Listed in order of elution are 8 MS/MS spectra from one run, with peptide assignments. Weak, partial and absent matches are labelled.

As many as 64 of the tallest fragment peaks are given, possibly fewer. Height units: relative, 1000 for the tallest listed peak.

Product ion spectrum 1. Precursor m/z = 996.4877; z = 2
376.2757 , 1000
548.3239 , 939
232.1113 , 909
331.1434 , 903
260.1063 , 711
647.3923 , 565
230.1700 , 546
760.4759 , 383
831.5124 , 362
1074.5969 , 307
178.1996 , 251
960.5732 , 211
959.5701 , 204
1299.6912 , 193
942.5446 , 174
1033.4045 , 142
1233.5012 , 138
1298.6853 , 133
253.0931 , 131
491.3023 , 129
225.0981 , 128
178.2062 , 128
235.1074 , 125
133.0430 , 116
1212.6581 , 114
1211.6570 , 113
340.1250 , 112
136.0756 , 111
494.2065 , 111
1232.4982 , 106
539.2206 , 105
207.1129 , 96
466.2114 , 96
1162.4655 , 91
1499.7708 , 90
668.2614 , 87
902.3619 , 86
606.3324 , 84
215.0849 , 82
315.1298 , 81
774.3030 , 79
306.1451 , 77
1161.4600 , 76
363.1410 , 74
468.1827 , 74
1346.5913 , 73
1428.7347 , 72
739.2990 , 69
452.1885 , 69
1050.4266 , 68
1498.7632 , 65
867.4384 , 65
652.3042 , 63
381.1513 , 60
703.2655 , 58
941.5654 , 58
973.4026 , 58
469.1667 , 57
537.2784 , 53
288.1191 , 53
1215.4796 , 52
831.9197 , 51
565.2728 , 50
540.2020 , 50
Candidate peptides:
1. C(cam)VAYAESHDQALVGDK(tmt)	confident
Molecular formula: C82[13C]4H135N22[15N]O29S | Stretches of unproven order: C1-V2, A5-E6
Assignments: 376.28 = y1 +K(tmt) | 491.30 = y2 +D | 548.32 = y3 +G | 647.39 = y4 +V | 760.48 = y5 +L | 831.51 = y6 +A | 959.57 = y7 +Q | 1074.60 = y8 +D | 1211.66 = y9 +H | 606.33 = y9^2+ | 1298.69 = y10 +S | 1498.76 = y12 +AE | 260.11 = b2 +C(cam)V | 331.14 = b3 +A | 494.21 = b4 +Y | 1033.40 = b9 | 1161.46 = b10 +Q | 1232.50 = b11 +A | 941.57 = y7-H2O | 942.54 = y7-NH3 | 1215.48 = b11-NH3 | 133.04 = a1 | 232.11 = a2 | 466.21 = a4 | 207.11 = int. AY-CO | 225.10 = int. SH | 235.11 = int. AY | 253.09 = int. HD | 288.12 = int. AES | 306.15 = int. AYA | 315.13 = int. DQA | 340.13 = int. SHD | 381.15 = int. HDQ | 452.19 = int. HDQA | 468.18 = int. SHDQ | 469.17 = int. ESHD | 136.08 = immonium Y | 230.17 = intact tag | 960.57 = y7 isotope | 1162.47 = b10 isotope | 1212.66 = y9 isotope | 1233.50 = b11 isotope | 1299.69 = y10 isotope | 1499.77 = y12 isotope

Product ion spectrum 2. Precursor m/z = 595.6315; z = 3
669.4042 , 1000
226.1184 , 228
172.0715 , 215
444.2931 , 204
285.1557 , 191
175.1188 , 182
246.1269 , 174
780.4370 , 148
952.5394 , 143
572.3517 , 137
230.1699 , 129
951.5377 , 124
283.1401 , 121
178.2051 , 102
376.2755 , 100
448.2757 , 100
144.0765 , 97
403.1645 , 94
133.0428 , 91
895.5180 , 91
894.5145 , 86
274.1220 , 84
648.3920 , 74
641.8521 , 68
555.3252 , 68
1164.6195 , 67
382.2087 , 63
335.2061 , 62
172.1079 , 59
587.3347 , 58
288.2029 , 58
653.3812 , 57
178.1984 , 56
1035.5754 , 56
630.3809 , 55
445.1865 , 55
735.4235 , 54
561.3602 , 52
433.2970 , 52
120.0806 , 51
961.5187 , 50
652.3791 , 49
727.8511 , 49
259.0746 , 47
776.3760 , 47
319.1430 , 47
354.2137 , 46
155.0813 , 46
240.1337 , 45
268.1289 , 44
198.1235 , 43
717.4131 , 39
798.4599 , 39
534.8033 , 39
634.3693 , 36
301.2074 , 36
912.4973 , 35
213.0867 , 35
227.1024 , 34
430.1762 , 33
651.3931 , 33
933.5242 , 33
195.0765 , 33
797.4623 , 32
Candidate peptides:
1. NGIC(cam)LEM(ox)GPQPQGVLR	confident
Molecular formula: C74H125N23O24S2 | Stretches of unproven order: N1-G2, L5-M7, G13-V14
Assignments: 175.12 = y1 +R | 288.20 = y2 +L | 444.29 = y4 +GV | 572.35 = y5 +Q | 669.40 = y6 +P | 335.21 = y6^2+ | 797.46 = y7 +Q | 894.51 = y8 +P | 951.54 = y9 +G | 172.07 = b2 +NG | 285.16 = b3 +I | 445.19 = b4 +C(cam) | 555.33 = y5-NH3 | 652.38 = y6-NH3 | 780.44 = y7-NH3 | 268.13 = b3-NH3 | 144.08 = a2 | 155.08 = int. GP | 198.12 = int. PQ-CO | 226.12 = int. PQ | 246.13 = int. IC(cam)-CO | 274.12 = int. IC(cam) | 283.14 = int. GPQ | 382.21 = int. PQGV | 403.16 = int. C(cam)LE | 430.18 = int. M(ox)GPQ | 133.04 = immonium C(cam) | 895.52 = y8 isotope | 952.54 = y9 isotope

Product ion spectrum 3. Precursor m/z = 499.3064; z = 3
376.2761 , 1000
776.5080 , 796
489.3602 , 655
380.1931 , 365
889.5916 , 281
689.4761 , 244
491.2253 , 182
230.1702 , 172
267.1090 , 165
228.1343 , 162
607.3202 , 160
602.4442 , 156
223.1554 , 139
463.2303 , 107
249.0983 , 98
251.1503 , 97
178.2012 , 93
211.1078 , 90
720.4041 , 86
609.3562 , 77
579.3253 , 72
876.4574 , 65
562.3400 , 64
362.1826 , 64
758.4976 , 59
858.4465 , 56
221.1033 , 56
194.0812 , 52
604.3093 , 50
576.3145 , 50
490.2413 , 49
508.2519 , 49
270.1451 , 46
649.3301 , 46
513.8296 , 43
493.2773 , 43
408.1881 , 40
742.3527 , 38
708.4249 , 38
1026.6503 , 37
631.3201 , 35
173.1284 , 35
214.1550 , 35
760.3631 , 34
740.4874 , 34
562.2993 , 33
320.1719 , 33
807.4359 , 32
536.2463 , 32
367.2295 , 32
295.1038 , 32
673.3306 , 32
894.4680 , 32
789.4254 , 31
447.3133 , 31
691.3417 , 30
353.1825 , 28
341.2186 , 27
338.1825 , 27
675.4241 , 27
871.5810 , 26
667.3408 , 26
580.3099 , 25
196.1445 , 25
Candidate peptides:
1. VQIEHISSLIK(tmt)	confident
Molecular formula: C65[13C]4H119N16[15N]O19 | Stretches of unproven order: V1-Q2
Assignments: 376.28 = y1 +K(tmt) | 489.36 = y2 +I | 602.44 = y3 +L | 689.48 = y4 +S | 776.51 = y5 +S | 889.59 = y6 +I | 1026.65 = y7 +H | 513.83 = y7^2+ | 228.13 = b2 +VQ | 341.22 = b3 +I | 607.32 = b5 +EH | 720.40 = b6 +I | 807.44 = b7 +S | 894.47 = b8 +S | 758.50 = y5-H2O | 871.58 = y6-H2O | 211.11 = b2-NH3 | 789.43 = b7-H2O | 876.46 = b8-H2O | 579.33 = a5 | 223.16 = int. HI-CO | 249.10 = int. EH-H2O | 251.15 = int. HI | 267.11 = int. EH | 320.17 = int. HIS-H2O | 338.18 = int. HIS | 362.18 = int. IEH-H2O | 380.19 = int. IEH | 493.28 = int. IEHI | 508.25 = int. QIEH | 230.17 = intact tag

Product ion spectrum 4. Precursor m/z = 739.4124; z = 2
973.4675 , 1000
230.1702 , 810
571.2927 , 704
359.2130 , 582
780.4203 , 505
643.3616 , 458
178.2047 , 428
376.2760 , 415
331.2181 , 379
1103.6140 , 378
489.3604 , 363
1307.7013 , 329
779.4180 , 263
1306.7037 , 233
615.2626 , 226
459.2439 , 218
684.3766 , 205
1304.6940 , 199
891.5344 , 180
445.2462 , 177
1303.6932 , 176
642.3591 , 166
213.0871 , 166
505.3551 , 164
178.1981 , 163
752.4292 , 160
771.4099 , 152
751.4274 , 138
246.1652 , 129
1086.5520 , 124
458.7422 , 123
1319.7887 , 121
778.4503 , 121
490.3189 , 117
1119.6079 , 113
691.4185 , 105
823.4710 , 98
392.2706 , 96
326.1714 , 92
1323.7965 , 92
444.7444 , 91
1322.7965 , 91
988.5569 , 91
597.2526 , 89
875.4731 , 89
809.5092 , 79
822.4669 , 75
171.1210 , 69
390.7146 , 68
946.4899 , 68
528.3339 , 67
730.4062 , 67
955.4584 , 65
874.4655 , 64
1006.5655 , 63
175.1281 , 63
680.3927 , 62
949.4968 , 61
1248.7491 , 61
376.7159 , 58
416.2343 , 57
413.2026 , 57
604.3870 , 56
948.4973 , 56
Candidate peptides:
1. (tmt)-EP(ox)DLSSDIK(tmt)	leaning
Assignments: 376.28 = y1 +K(tmt) | 489.36 = y2 +I | 604.39 = y3 +D | 691.42 = y4 +S | 778.45 = y5 +S | 891.53 = y6 +L | 1006.57 = y7 +D | 1119.61 = y8 +P(ox) | 359.21 = b1 +(tmt)-E | 988.56 = y7-H2O | 331.22 = a1 | 730.41 = prec-H2O^2+ | 230.17 = intact tag

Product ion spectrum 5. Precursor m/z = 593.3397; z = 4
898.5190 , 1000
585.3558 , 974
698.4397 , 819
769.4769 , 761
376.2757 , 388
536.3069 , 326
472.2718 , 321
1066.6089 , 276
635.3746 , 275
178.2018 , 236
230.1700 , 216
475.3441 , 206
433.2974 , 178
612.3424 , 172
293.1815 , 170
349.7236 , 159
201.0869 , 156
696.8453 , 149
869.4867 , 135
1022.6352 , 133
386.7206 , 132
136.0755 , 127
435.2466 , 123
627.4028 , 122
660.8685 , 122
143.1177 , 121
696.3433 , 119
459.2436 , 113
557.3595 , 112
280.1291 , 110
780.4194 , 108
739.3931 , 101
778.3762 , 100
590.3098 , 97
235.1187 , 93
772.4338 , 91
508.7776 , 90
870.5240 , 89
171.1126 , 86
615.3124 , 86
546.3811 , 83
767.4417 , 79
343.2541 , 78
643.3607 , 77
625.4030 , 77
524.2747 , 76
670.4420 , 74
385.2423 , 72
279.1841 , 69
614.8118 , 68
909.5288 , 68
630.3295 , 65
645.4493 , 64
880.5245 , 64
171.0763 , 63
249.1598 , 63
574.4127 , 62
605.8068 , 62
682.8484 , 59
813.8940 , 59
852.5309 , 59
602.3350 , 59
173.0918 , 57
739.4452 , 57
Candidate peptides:
1. VALEGLRPTIPPGISPHVC(cam)K(tmt)	fairly confident
Molecular formula: C104[13C]4H181N28[15N]O28S | Stretches of unproven order: V1-A2, L3-R7, P8-I10, P12-S15
Assignments: 376.28 = y1 +K(tmt) | 536.31 = y2 +C(cam) | 635.37 = y3 +V | 772.43 = y4 +H | 386.72 = y4^2+ | 869.49 = y5 +P | 435.25 = y5^2+ | 612.34 = y9^2+ | 660.87 = y10^2+ +P | 171.11 = b2 +VA | 739.45 = b7 | 143.12 = a2 | 230.17 = intact tag

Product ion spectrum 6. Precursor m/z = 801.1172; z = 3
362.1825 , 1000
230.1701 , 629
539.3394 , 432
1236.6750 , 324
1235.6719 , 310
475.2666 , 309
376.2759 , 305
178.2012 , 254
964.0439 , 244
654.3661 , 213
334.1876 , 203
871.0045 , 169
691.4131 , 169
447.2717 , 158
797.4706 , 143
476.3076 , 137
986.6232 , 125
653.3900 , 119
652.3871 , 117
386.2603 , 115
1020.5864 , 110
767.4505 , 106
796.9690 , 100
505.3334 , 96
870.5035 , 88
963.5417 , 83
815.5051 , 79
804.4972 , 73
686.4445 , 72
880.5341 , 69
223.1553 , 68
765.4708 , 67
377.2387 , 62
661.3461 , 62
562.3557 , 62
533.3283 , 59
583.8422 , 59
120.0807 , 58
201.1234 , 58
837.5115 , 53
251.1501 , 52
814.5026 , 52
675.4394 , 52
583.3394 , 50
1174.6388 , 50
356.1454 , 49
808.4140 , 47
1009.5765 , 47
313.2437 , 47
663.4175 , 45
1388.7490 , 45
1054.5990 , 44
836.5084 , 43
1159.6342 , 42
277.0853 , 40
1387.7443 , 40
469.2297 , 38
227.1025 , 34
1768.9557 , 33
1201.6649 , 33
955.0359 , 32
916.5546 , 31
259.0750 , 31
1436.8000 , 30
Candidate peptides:
1. (tmt)-FVPIQTEEM(ox)ELAIFEK(tmt) as its M+3 isotope	leaning
Assignments: 376.28 = y1 +K(tmt) | 652.39 = y3 +FE | 765.47 = y4 +I | 836.51 = y5 +A | 377.24 = b1 +(tmt)-F | 476.31 = b2 +V | 686.44 = b4 +PI | 814.50 = b5 +Q | 797.47 = b5-NH3 | 120.08 = immonium F | 230.17 = intact tag | 653.39 = y3 isotope | 815.51 = b5 isotope | 837.51 = y5 isotope

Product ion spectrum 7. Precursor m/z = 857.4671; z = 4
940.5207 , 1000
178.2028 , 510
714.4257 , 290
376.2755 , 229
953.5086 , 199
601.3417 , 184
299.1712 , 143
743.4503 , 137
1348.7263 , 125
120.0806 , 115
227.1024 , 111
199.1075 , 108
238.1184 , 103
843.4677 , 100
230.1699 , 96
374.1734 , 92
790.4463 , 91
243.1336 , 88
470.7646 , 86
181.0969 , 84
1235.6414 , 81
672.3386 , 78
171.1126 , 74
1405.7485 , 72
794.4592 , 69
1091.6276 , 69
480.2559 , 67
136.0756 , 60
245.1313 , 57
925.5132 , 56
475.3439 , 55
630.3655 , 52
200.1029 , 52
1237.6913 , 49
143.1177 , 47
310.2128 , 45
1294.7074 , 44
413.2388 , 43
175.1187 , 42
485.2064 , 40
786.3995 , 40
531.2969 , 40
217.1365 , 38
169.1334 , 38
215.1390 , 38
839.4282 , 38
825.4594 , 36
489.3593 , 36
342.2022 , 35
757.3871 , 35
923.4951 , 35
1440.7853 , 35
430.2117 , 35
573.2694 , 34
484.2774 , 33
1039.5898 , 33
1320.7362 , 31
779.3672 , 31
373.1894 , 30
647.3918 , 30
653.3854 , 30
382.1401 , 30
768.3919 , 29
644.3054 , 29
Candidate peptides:
1. VAQMLEIPVLLTEHYPQGLGPTVPELGAQGLR	fairly confident
Molecular formula: C155H252N40O45S | Stretches of unproven order: V1-A2, L5-E6, I7-L19, P21-T22, G27-L31
Assignments: 175.12 = y1 +R | 601.34 = y6 | 714.43 = y7 +L | 843.47 = y8 +E | 940.52 = y9 +P | 470.76 = y9^2+ | 1039.59 = y10 +V | 1237.69 = y12 +PT | 1294.71 = y13 +G | 171.11 = b2 +VA | 299.17 = b3 +Q | 430.21 = b4 +M | 672.34 = b6 +LE | 825.46 = y8-H2O | 923.50 = y9-NH3 | 768.39 = b7-NH3 | 143.12 = a2 | 181.10 = int. PT-H2O | 199.11 = int. PT | 200.10 = int. AQ | 215.14 = int. LT | 217.14 = int. ML-CO | 227.10 = int. PE | 243.13 = int. LE | 245.13 = int. ML | 310.21 = int. IPV | 373.19 = int. QML | 374.17 = int. MLE | 653.39 = int. PVLLTE | 136.08 = immonium Y

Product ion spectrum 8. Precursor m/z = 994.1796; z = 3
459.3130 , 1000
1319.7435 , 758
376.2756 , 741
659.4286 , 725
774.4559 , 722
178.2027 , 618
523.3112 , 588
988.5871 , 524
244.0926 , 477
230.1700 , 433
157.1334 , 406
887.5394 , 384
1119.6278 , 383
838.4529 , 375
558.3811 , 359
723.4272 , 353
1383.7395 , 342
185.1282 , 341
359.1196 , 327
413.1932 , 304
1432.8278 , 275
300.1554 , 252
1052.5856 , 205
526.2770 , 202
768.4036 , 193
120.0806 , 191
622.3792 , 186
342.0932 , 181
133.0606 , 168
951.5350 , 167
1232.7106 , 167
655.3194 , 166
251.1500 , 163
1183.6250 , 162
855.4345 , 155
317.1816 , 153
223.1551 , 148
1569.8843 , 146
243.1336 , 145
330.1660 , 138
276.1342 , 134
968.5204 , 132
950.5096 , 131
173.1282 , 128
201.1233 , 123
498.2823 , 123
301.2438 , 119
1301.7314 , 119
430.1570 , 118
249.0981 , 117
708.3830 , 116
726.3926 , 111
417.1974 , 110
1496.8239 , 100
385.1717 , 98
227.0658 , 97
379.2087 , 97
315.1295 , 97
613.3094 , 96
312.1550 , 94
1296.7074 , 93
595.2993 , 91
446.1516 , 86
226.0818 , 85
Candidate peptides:
1. LADQDSSIEIFQHISLMTLDTVM(ox)K(tmt)	confident
Molecular formula: C127[13C]4H215N30[15N]O43S2 | Stretches of unproven order: L1-A2, Q4-H13
Assignments: 376.28 = y1 +K(tmt) | 523.31 = y2 +M(ox) | 622.38 = y3 +V | 723.43 = y4 +T | 838.45 = y5 +D | 951.54 = y6 +L | 1052.59 = y7 +T | 1183.63 = y8 +M | 1296.71 = y9 +L | 1383.74 = y10 +S | 1496.82 = y11 +I | 185.13 = b2 +LA | 300.16 = b3 +D | 459.31 = y2-CH4SO | 558.38 = y3-CH4SO | 659.43 = y4-CH4SO | 774.46 = y5-CH4SO | 887.54 = y6-CH4SO | 988.59 = y7-CH4SO | 1119.63 = y8-CH4SO | 1232.71 = y9-CH4SO | 1319.74 = y10-CH4SO | 1432.83 = y11-CH4SO | 1569.88 = y12-CH4SO | 157.13 = a2 | 312.16 = int. SIE-H2O | 315.13 = int. ADQ | 330.17 = int. SIE | 359.12 = int. DQD | 379.21 = int. QHI | 413.19 = int. FQH | 417.20 = int. SSIE | 430.16 = int. ADQD | 446.15 = int. DQDS | 526.28 = int. IFQH | 120.08 = immonium F | 230.17 = intact tag

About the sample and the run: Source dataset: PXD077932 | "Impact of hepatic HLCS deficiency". The sample was sourced from Mus musculus. Sample details: run type: fraction series; material: liver; genotype: Hlcs floxed; time: 24 h fasted; tmt mix: eGFP-injected control and iCre-injected Hlcs liver knockout; fraction: 6. Proteolysis was carried out with trypsin. The peptide ions were fragmented by HCD; the mass spectrometer was Orbitrap Fusion Lumos.